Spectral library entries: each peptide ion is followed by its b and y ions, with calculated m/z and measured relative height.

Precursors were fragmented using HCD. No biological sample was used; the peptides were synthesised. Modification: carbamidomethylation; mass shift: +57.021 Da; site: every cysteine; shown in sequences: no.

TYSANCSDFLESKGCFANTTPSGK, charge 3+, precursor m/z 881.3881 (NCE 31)
(147.11,50) (y1)
(204.13,140) (y2)
(265.12,340) (b2)
(291.17,100) (y3)
(352.15,110) (b3)
(388.22,1000) (y4)
(489.27,150) (y5)
(590.31,80) (y6)
(634.31,20) (y12^2+)
(677.82,70) (y13^2+)
(704.36,90) (y7)
(742.35,50) (y14^2+)
(775.39,100) (y8)
(798.89,60) (y15^2+)
(872.42,100) (y16^2+)
(922.46,80) (y9)
(929.94,40) (y17^2+)
(973.45,60) (y18^2+)
(1053.47,60) (y19^2+)
(1082.49,60) (y10)
(1110.49,60) (y20^2+)
(1139.52,260) (y11)
(1146.01,30) (y21^2+)
(1189.52,180) (y22^2+)
(1267.61,80) (y12)
(1354.64,90) (y13)
(1483.68,80) (y14)

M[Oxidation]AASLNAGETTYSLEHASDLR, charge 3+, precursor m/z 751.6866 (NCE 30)
(175.12,110) (y1)
(219.08,860) (b2)
(288.20,1000) (y2)
(290.12,520) (b3)
(349.68,30) (y6^2+)
(377.15,140) (b4)
(414.20,20) (y7^2+)
(490.26,90) (y4)
(561.30,190) (y5)
(595.79,40) (y10^2+)
(646.32,50) (y11^2+)
(675.31,40) (b7)
(696.84,150) (y12^2+)
(698.36,300) (y6)
(789.87,430) (y14^2+)
(825.39,390) (y15^2+)
(827.40,260) (y7)
(882.41,490) (y16^2+)
(938.96,210) (y17^2+)
(940.48,180) (y8)
(982.47,440) (y18^2+)
(1017.99,240) (y19^2+)
(1027.52,340) (y9)
(1053.51,100) (y20^2+)
(1190.58,230) (y10)
(1291.63,180) (y11)
(1392.68,180) (y12)
(1578.74,90) (y14)

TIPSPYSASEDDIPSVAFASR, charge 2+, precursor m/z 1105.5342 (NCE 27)
(175.12,10) (y1)
(215.14,50) (b2)
(262.15,20) (y2)
(333.19,40) (y3)
(480.26,40) (y4)
(551.29,80) (y5)
(737.39,10) (y7)
(817.41,10) (b8)
(834.45,370) (y8)
(906.43,320) (y17^2+)
(947.53,70) (y9)
(949.94,20) (y18^2+)
(998.47,1000) (y19^2+)
(1062.56,40) (y10)
(1177.58,50) (y11)
(1306.63,40) (y12)
(1376.62,20) (b13)
(1393.66,100) (y13)
(1464.70,40) (y14)
(1551.73,50) (y15)
(1811.84,30) (y17)
(1995.93,20) (y19)

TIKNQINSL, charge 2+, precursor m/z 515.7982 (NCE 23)
(132.10,80) (y1)
(215.14,470) (b2)
(219.13,490) (y2)
(333.18,290) (y3)
(343.23,30) (b3)
(349.71,30) (b6^2+)
(406.73,150) (b7^2+)
(446.26,60) (y4)
(450.25,420) (b8^2+)
(457.28,30) (b4)
(465.27,20) (y8^2+)
(574.32,20) (y5)
(585.34,160) (b5)
(688.36,70) (y6)
(698.42,440) (b6)
(812.46,360) (b7)
(816.46,1000) (y7)
(899.49,110) (b8)
(929.54,20) (y8)

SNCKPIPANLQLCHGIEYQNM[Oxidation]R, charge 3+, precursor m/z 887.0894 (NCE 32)
(175.12,225) (y1)
(202.08,479) (b2)
(362.11,676) (b3)
(364.16,42) (y5^2+)
(436.20,99) (y3)
(490.21,85) (b4)
(491.74,70) (b9^2+)
(548.28,56) (b10^2+)
(564.26,42) (y4)
(582.27,85) (y9^2+)
(587.26,155) (b5)
(700.34,268) (b6)
(727.32,141) (y5)
(797.40,70) (b7)
(845.91,42) (b15^2+)
(856.36,225) (y6)
(868.43,99) (b8)
(896.42,85) (y14^2+)
(931.94,56) (y15^2+)
(969.45,113) (y7)
(980.46,1000) (y16^2+)
(982.48,99) (b9)
(1026.47,366) (y8)
(1037.00,70) (y17^2+)
(1085.53,774) (y18^2+)
(1095.56,56) (b10)
(1149.58,85) (y19^2+)
(1163.53,239) (y9)
(1323.56,155) (y10)
(1336.70,42) (b12)
(1436.64,127) (y11)
(1564.70,56) (y12)

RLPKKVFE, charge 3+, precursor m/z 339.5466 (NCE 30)
(148.06,700) (y1)
(248.17,40) (b4^2+)
(270.19,1000) (b2)
(295.13,190) (y2)
(312.22,360) (b5^2+)
(361.76,450) (b6^2+)
(367.25,70) (b3)
(435.29,230) (b7^2+)
(495.34,400) (b4)
(522.29,140) (y4)
(623.44,150) (b5)
(650.39,70) (y5)
(722.50,40) (b6)

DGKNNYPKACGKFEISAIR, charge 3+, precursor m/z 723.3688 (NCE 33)
(173.06,20) (b2)
(175.12,590) (y1)
(288.20,50) (y2)
(301.15,90) (b3)
(359.24,50) (y3)
(415.19,150) (b4)
(446.27,230) (y4)
(482.28,30) (y8^2+)
(510.80,50) (y9^2+)
(529.24,90) (b5)
(559.36,320) (y5)
(590.81,140) (y10^2+)
(626.33,190) (y11^2+)
(667.32,40) (b12^2+)
(688.40,410) (y6)
(690.38,150) (y12^2+)
(692.30,120) (b6)
(738.90,1000) (y13^2+)
(820.43,230) (y14^2+)
(835.47,670) (y7)
(877.46,130) (y15^2+)
(917.45,30) (b8)
(934.48,280) (y16^2+)
(963.56,50) (y8)
(988.48,40) (b9)
(998.53,30) (y17^2+)
(1020.58,190) (y9)
(1180.61,160) (y10)
(1251.65,130) (y11)

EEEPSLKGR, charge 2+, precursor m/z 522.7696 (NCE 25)
(232.14,128) (y2)
(259.09,256) (b2)
(329.21,539) (y6^2+)
(360.24,103) (y3)
(388.14,205) (b3)
(393.73,385) (y7^2+)
(458.25,154) (y8^2+)
(473.32,51) (y4)
(560.35,77) (y5)
(657.40,1000) (y6)
(786.45,205) (y7)

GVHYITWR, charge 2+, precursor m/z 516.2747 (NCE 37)
(157.10,20) (b2)
(175.12,260) (y1)
(229.11,10) (b4^2+)
(294.16,320) (b3)
(361.20,70) (y2)
(429.22,60) (b7^2+)
(438.23,300) (y6^2+)
(457.22,40) (b4)
(462.25,210) (y3)
(575.33,630) (y4)
(738.39,1000) (y5)
(875.45,140) (y6)

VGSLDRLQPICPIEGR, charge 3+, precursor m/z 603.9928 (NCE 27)
(157.10,140) (b2)
(175.12,20) (y1)
(232.14,90) (y2)
(244.13,50) (b3)
(286.16,160) (y5^2+)
(361.18,50) (y3)
(366.18,210) (y6^2+)
(435.25,290) (b8^2+)
(471.25,340) (y8^2+)
(472.24,20) (b5)
(474.27,50) (y4)
(483.77,300) (b9^2+)
(540.31,120) (b10^2+)
(571.32,1000) (y5)
(620.33,110) (b11^2+)
(628.34,30) (b6)
(669.87,70) (y11^2+)
(727.38,200) (y12^2+)
(731.35,970) (y6)
(741.43,70) (b7)
(783.92,140) (y13^2+)
(827.44,490) (y14^2+)
(844.43,80) (y7)
(855.95,960) (y15^2+)
(869.48,770) (b8)
(941.49,420) (y8)
(1079.62,160) (b10)
(1239.65,50) (b11)

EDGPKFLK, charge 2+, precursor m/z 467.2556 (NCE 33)
(147.11,1000) (y1)
(245.08,80) (b2)
(260.20,250) (y2)
(302.10,20) (b3)
(316.71,110) (y5^2+)
(345.22,640) (y6^2+)
(402.73,200) (y7^2+)
(407.27,250) (y3)
(527.25,90) (b5)
(535.36,140) (y4)
(632.41,130) (y5)
(674.31,90) (b6)
(689.43,360) (y6)
(787.40,130) (b7)
(804.46,150) (y7)

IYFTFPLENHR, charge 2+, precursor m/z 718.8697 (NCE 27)
(175.12,30) (y1)
(277.15,320) (b2)
(312.18,20) (y2)
(383.20,90) (y6^2+)
(424.22,90) (b3)
(426.22,40) (y3)
(456.74,90) (y7^2+)
(507.26,160) (y8^2+)
(525.27,80) (b4)
(555.26,30) (y4)
(580.80,190) (y9^2+)
(662.33,70) (y10^2+)
(668.35,40) (y5)
(672.34,20) (b5)
(765.40,1000) (y6)
(912.47,250) (y7)
(1013.52,250) (y8)
(1160.58,250) (y9)
(1323.65,20) (y10)